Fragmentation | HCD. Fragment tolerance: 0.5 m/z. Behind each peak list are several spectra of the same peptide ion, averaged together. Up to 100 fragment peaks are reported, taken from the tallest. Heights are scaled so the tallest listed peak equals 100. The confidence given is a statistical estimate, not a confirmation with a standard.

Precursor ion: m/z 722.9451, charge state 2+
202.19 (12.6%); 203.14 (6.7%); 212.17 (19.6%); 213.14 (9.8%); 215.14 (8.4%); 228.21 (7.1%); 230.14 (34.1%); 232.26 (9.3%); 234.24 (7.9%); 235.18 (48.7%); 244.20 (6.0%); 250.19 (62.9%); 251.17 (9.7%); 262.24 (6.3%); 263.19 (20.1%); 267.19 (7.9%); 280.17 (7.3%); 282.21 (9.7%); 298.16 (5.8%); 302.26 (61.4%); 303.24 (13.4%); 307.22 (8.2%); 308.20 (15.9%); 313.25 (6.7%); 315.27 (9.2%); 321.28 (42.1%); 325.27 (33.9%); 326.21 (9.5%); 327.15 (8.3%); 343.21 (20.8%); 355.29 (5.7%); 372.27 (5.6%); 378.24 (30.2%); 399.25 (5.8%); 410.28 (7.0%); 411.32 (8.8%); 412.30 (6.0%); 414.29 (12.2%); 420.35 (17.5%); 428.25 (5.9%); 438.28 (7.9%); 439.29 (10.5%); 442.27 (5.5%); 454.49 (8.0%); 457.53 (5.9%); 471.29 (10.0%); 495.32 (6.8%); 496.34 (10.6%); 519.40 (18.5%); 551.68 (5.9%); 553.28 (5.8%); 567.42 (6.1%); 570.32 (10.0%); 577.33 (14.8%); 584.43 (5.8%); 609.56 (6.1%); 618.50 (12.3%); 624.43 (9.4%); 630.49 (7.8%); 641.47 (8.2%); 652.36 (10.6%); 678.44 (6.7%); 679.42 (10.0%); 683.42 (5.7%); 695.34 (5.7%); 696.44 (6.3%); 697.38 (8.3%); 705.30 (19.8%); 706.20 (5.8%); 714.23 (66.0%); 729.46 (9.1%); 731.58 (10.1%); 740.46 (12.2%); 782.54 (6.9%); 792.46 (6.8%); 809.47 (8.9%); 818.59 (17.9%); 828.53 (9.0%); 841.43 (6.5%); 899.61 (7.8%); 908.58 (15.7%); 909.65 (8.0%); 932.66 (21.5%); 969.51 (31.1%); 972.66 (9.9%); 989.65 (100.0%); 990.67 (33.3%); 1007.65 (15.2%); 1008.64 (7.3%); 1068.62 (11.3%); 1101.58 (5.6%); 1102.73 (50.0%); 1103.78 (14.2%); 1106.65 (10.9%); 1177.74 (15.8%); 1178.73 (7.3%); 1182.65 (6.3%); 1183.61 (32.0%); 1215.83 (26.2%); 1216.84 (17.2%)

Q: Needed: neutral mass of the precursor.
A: From (m/z − 1.00728) × 2 we get 1443.876 Da.

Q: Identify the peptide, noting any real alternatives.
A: QTLLGNSL[Label:13C(6)]VVVAPK
Confidence: 99%

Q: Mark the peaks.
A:
a2 202.19
b2-H2O 212.17
b2 230.14
y2 244.20
y3-NH3 298.16
y3 or a3 315.27
b3-H2O 325.27
b3 343.21
y4 414.29
a4 428.25
b4-H2O 438.28
b4-NH3 439.29
b5-NH3 or y5-NH3 496.34
b7-H2O 696.44
b7-NH3 697.38
precursor-H2O^2+ 714.23
y7 731.58
y8 818.59
y9 932.66
y10-NH3 972.66
y10 989.65
y10 M+1 990.67
y11 1102.73
y11 M+1 1103.78
y12 1215.83
y12 M+1 1216.84

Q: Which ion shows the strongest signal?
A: The peak at m/z 989.65 is assigned to y10, which represents the last 10 residues (GNSLVVVAPK), charge 1+.

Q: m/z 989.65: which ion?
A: m/z 989.65 is y10: the last 10 residues (GNSLVVVAPK), charge 1+.